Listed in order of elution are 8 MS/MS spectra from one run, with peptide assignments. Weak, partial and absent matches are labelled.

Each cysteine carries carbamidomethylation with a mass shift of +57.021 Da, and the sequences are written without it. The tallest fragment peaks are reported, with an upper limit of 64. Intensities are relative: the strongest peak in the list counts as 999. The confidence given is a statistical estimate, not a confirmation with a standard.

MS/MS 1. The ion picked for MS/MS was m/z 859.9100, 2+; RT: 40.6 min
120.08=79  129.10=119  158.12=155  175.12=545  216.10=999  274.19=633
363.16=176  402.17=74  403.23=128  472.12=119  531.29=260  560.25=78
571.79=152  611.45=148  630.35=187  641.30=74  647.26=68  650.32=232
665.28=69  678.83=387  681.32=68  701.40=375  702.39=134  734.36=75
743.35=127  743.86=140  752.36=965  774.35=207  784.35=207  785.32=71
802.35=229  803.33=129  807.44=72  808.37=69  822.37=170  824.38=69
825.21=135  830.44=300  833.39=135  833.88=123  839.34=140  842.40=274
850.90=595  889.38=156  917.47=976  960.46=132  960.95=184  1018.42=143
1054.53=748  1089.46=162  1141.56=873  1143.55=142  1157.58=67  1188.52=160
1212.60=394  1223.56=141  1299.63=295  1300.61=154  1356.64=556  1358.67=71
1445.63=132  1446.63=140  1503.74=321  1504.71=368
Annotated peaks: {"175.12": "y1 +R", "274.19": "y2 +V", "403.23": "y3 +E", "531.29": "y4 +Q", "630.35": "y5 +V", "701.40": "y6 +A", "830.44": "y7 +E", "917.47": "y8 +S", "1054.53": "y9 +H", "1141.56": "y10 +S", "1212.60": "y11 +A", "1299.63": "y12 +S", "650.32": "y12^2+", "1356.64": "y13 +G", "678.83": "y13^2+", "1503.74": "y14 +F", "752.36": "y14^2+", "216.10": "b2 +SQ", "363.16": "b3 +F", "665.28": "b7", "802.35": "b8 +H", "889.38": "b9 +S", "1018.42": "b10 +E", "1089.46": "b11 +A", "1188.52": "b12 +V", "1445.63": "b14 +QE", "641.30": "y12-H2O^2+", "743.35": "y14-H2O^2+", "743.86": "y14-NH3^2+", "402.17": "b4-H2O", "560.25": "b6-H2O", "784.35": "b8-H2O", "785.32": "b8-NH3", "850.90": "precursor-H2O^2+", "120.08": "imm F", "1446.63": "b14 isotope"}
Interpretation: SQFGSASHSEAVQEVR
Chance of being right: 0.99

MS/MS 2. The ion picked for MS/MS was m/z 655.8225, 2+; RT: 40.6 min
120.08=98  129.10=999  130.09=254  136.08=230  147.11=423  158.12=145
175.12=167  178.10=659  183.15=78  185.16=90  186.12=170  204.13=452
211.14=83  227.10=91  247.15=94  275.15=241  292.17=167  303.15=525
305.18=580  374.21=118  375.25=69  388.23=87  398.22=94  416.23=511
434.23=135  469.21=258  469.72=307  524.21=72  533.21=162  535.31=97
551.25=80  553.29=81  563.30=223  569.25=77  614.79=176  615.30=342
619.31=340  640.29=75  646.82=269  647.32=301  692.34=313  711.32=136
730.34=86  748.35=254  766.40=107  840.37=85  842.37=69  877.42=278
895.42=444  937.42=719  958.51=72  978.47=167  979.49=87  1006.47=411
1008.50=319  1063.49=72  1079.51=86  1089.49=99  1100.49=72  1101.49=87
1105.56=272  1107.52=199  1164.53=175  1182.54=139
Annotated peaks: {"147.11": "y1 +K", "204.13": "y2 +G", "305.18": "y3 +T", "434.23": "y4 +E", "619.31": "y6 +GQ", "748.35": "y7 +E", "895.42": "y8 +F", "1008.50": "y9 +L", "1105.56": "y10 +P", "553.29": "y10^2+", "877.42": "b7", "1006.47": "b8 +E", "1164.53": "b10 +TG", "129.10": "y1-H2O", "130.09": "y1-NH3", "186.12": "y2-H2O", "730.34": "y7-H2O", "1089.49": "b9-H2O", "646.82": "precursor-H2O^2+", "120.08": "imm F", "136.08": "imm Y", "647.32": "precursor-H2O^2+ isotope"}
Interpretation: [Acetyl]-YPLFEGQETGK
Chance of being right: 0.90

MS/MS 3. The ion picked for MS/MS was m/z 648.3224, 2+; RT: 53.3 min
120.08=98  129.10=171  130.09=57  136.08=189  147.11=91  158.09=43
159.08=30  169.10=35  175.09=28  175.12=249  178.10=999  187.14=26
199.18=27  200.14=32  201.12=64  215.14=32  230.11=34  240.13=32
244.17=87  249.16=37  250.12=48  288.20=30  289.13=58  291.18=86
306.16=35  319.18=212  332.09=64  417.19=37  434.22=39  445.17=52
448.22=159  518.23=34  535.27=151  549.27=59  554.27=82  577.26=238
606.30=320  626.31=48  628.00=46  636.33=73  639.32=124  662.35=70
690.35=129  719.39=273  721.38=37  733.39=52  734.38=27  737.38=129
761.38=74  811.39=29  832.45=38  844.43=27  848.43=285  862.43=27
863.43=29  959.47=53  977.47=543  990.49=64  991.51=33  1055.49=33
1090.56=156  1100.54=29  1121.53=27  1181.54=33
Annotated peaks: {"175.12": "y1 +R", "306.16": "y2 +M", "434.22": "y3 +Q", "535.27": "y4 +T", "606.30": "y5 +A", "719.39": "y6 +I", "848.43": "y7 +E", "977.47": "y8 +E", "1090.56": "y9 +L", "690.35": "b5", "761.38": "b6 +A", "862.43": "b7 +T", "990.49": "b8 +Q", "1121.53": "b9 +M", "158.09": "y1-NH3", "289.13": "y2-NH3", "417.19": "y3-NH3", "518.23": "y4-NH3", "959.47": "y8-H2O", "639.32": "precursor-H2O^2+", "230.11": "TQ internal", "136.08": "imm Y", "863.43": "b7 isotope"}
Interpretation: [Acetyl]-YLEEIATQMR
Chance of being right: 0.90

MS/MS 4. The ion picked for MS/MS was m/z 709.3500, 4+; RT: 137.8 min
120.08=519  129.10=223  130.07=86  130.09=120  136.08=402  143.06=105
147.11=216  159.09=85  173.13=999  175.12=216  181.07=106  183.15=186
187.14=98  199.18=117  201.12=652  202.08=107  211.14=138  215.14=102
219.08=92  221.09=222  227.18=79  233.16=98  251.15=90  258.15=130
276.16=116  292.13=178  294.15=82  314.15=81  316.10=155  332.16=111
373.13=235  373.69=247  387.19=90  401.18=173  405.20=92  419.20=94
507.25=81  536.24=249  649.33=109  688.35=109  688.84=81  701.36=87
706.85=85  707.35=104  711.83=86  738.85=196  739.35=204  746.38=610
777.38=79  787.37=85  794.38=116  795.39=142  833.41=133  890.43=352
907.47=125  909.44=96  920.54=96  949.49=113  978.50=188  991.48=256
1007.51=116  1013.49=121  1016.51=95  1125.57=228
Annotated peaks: {"147.11": "y1 +K", "276.16": "y2 +E", "405.20": "y3 +E", "536.24": "y4 +M", "649.33": "y5 +I", "746.38": "y6 +P", "373.69": "y6^2+", "833.41": "y7 +S", "890.43": "y8 +G", "991.48": "y9 +T", "201.12": "b2 +SL", "332.16": "b3 +M", "419.20": "b4 +S", "129.10": "y1-H2O", "130.09": "y1-NH3", "258.15": "y2-H2O", "387.19": "y3-H2O", "314.15": "b3-H2O", "401.18": "b4-H2O", "787.37": "b8-NH3", "173.13": "a2", "183.15": "PI-CO internal", "187.14": "TL-CO internal", "199.18": "LL-CO internal", "202.08": "SN internal", "211.14": "PI internal", "215.14": "TL internal", "219.08": "MS internal", "227.18": "LL internal"}
Interpretation: SLMSISNAGSGLLSHSSTLTGSPIMEEK
Chance of being right: 0.99

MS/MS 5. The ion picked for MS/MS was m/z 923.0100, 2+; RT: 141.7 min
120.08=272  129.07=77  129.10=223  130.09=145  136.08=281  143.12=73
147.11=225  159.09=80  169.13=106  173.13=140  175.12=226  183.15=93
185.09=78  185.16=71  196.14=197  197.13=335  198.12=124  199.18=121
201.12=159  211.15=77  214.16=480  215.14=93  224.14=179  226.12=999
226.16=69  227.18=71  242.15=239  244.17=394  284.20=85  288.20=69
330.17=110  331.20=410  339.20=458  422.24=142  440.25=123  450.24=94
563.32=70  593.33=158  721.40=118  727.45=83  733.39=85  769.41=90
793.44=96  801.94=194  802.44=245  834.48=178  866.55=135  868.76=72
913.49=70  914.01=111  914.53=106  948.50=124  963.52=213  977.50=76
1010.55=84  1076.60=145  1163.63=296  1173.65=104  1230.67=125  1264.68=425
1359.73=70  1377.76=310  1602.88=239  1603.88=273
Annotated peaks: {"147.11": "y1 +K", "244.17": "y2 +P", "331.20": "y3 +S", "593.33": "y5 +YV", "721.40": "y6 +Q", "834.48": "y7 +L", "963.52": "y8 +E", "1076.60": "y9 +L", "1163.63": "y10 +S", "1264.68": "y11 +T", "1377.76": "y12 +L", "1602.88": "y14 +PQ", "801.94": "y14^2+", "242.15": "b2 +QL", "339.20": "b3 +P", "1010.55": "b9", "129.10": "y1-H2O", "130.09": "y1-NH3", "226.16": "y2-H2O", "224.14": "b2-H2O", "450.24": "b4-NH3", "563.32": "b5-NH3", "214.16": "a2", "914.01": "precursor-NH3^2+", "173.13": "SL-CO internal", "183.15": "LP-CO internal", "185.09": "SP internal", "197.13": "LT-H2O internal", "198.12": "PQ-CO internal", "201.12": "SL internal", "211.15": "LP internal", "215.14": "LT internal", "226.12": "PQ internal", "330.17": "SLE internal", "440.25": "PQLT internal", "136.08": "imm Y", "802.44": "y14^2+ isotope", "1603.88": "y14 isotope"}
Interpretation: QLPQLTSLELQYVSPK with an M+1 precursor
Chance of being right: 0.90

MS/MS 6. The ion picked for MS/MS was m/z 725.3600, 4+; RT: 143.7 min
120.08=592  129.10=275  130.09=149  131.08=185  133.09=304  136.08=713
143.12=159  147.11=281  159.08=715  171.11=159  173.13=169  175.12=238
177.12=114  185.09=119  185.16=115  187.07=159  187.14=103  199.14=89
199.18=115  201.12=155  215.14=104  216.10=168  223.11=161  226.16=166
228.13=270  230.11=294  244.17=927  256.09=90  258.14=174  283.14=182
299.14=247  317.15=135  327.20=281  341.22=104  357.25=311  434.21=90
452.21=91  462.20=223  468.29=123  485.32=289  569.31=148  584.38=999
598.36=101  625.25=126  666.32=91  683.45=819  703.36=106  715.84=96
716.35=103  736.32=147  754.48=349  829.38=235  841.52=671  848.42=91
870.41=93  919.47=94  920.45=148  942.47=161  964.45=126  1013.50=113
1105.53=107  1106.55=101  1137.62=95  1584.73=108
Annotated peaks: {"147.11": "y1 +K", "244.17": "y2 +P", "357.25": "y3 +L", "584.38": "y5 +VQ", "683.45": "y6 +V", "754.48": "y7 +A", "841.52": "y8 +S", "159.08": "b2 +TG", "230.11": "b3 +A", "317.15": "b4 +S", "1584.73": "b14", "129.10": "y1-H2O", "130.09": "y1-NH3", "226.16": "y2-H2O", "468.29": "y4-NH3", "299.14": "b4-H2O", "462.20": "b5-H2O", "131.08": "a2", "143.12": "AV-CO internal", "171.11": "AV internal", "187.07": "GE internal", "187.14": "TL-CO internal", "199.14": "VV internal", "215.14": "TL internal", "216.10": "GAS internal", "228.13": "VQ internal", "258.14": "SAV internal", "327.20": "VVQ internal", "341.22": "VQL internal", "136.08": "imm Y"}
Interpretation: TGASYYGEQTLHYIATN[Deamidated]GESAVVQLPK
Chance of being right: 0.85
Alternatives: TGASYYGEQTLHYIATNGESAVVQLPK with an M+1 precursor (0.10)
Deamidation and a 13C precursor both add about 1 Da.

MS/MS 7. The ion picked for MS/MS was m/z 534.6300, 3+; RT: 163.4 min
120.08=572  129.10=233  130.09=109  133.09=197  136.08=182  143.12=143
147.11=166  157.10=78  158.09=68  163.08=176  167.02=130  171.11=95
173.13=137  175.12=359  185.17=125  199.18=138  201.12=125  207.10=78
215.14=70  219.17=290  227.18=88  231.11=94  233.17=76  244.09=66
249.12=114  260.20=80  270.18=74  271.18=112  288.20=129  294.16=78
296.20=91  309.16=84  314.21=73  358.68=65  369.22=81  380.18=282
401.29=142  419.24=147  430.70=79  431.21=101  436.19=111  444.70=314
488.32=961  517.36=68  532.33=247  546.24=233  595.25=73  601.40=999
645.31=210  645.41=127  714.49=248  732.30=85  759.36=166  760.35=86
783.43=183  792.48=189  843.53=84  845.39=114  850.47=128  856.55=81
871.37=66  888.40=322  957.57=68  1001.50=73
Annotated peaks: {"175.12": "y1 +R", "288.20": "y2 +L", "401.29": "y3 +L", "488.32": "y4 +S", "601.40": "y5 +L", "714.49": "y6 +L", "843.53": "y7 +E", "957.57": "y8 +N", "157.10": "b1 +[Carbamyl]-I", "294.16": "b2 +H", "431.21": "b3 +H", "546.24": "b4 +D", "645.31": "b5 +V", "759.36": "b6 +N", "380.18": "b6^2+", "888.40": "b7 +E", "444.70": "b7^2+", "158.09": "y1-NH3", "271.18": "y2-NH3", "871.37": "b7-NH3", "436.19": "b7-NH3^2+", "129.10": "a1", "173.13": "LS-CO internal", "199.18": "LL-CO internal", "201.12": "LS internal", "227.18": "LL internal", "244.09": "NE internal", "296.20": "LLS-H2O internal", "314.21": "LLS internal"}
Interpretation: [Carbamyl]-IHHDVNELLSLLR
Chance of being right: 0.99

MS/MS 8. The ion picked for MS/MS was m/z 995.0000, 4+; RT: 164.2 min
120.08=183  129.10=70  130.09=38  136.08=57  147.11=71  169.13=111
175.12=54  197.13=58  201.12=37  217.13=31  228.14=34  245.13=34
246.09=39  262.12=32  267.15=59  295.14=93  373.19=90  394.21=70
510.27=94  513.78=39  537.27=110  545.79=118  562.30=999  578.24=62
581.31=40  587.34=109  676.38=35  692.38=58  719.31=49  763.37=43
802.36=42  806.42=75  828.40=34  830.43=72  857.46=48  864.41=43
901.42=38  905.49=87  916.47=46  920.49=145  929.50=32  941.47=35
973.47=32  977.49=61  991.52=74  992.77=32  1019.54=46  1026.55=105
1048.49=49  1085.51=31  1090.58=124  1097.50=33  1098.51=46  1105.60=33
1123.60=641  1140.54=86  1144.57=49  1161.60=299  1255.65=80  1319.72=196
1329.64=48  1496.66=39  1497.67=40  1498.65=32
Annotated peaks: {"147.11": "y1 +K", "587.34": "y5", "830.43": "y7 +NE", "929.50": "y8 +V", "1026.55": "y9 +P", "513.78": "y9^2+", "1123.60": "y10 +P", "562.30": "y10^2+", "1319.72": "y12 +PV", "692.38": "b7", "806.42": "b8 +N", "905.49": "b9 +V", "1019.54": "b10 +N", "510.27": "b10^2+", "1090.58": "b11 +A", "545.79": "b11^2+", "1161.60": "b12 +A", "581.31": "b12^2+", "129.10": "y1-H2O", "130.09": "y1-NH3", "1105.60": "y10-H2O", "537.27": "b11-NH3^2+", "1144.57": "b12-NH3", "169.13": "PV-CO internal", "197.13": "PV internal", "201.12": "TV internal", "217.13": "PF-CO internal", "228.14": "IN internal", "245.13": "PF internal", "246.09": "NM internal", "262.12": "FN internal", "373.19": "PFQ internal", "120.08": "imm F"}
Interpretation: PLHSSGINVNAAPFQSMQTVFNMNAPVPPVNEPETLK with an M+1 precursor
Chance of being right: 0.75

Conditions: Organism of origin: Homo sapiens. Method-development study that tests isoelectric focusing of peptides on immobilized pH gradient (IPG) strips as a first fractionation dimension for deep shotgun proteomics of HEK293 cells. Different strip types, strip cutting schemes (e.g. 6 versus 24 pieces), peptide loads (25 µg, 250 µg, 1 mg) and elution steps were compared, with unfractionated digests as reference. Sample details: run type: fraction series; strain: HEK293; material: cells; dose: 250 µg peptide; fraction: 04. The peptides result from digestion with trypsin. Fragmentation technique: HCD.